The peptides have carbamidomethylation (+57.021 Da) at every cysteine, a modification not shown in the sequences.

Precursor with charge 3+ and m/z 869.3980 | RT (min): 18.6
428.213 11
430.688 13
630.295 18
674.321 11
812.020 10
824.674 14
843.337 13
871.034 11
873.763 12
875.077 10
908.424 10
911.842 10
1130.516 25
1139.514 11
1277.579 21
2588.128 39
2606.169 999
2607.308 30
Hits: {"GVQAEHGDYLFMHGENIDVDGFR": "about even, 60%"}
Peak labels:
2606.17 precursor

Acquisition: The sample analysed here came from Akkermansia muciniphila ATCC BAA-835. Sample details: strain: ATCC BAA-835; treatment: monoculture; medium: BHI base medium; material: cell pellet; time: 24 h. The digest was prepared with trypsin. The instrument in this experiment was timsTOF Pro.